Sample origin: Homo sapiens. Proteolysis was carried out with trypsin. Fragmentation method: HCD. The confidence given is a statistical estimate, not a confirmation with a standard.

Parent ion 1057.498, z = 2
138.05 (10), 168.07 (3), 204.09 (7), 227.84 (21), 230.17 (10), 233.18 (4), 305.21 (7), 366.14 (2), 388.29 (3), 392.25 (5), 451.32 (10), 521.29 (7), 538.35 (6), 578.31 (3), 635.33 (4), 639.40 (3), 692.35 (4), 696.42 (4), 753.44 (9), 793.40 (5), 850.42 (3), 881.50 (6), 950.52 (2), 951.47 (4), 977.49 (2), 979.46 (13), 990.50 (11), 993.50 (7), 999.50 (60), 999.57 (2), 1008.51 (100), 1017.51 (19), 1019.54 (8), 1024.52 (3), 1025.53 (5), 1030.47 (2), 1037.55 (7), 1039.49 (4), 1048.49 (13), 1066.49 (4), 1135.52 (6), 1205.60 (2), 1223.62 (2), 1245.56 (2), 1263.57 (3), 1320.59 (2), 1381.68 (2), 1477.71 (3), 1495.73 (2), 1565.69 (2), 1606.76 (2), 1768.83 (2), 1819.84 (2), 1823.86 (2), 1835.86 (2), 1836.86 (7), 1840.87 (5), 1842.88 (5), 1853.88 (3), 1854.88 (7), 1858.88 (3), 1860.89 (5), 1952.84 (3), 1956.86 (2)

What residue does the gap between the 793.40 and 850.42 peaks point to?
The spacing comes out at 57.02. That corresponds to glycine (G), residue mass 57.02.

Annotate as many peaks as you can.
y1 451.32
y2 538.35
y3 639.40
y4 696.42
y5 753.44
y6 881.50
y7 1048.49
b1 392.25
b2 521.29
b3 578.31
b4 635.33
b5 692.35
b6 793.40
b7 850.42
b8 979.46
b9 1066.49
y7-H3PO4 950.52
y8-H3PO4 1037.55
y10-H3PO4 1223.62
y12-H3PO4 1381.68
y14-H3PO4 1495.73
b11-H3PO4 1263.57
b12-H3PO4 1320.59
b15-H3PO4 1565.69
a8 951.47
precursor-H3PO4²⁺ 1008.51
intact tag 305.21

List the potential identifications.
(tmtpro)-SEGGGTGESS(ph)QGGTSK(tmtpro) (high)

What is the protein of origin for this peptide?
Speckle targeted PIP5K1A-regulated poly(A) polymerase (TUT1, Q9H6E5), residues 644 to 659.

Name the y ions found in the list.
y1, y2, y3, y4, y5, y6 and y7.

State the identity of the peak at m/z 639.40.
Ion: y3. m/z: 639.40. Corresponds to the last 3 residues (TSK), charge 1+.

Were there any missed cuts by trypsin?
Zero missed sites.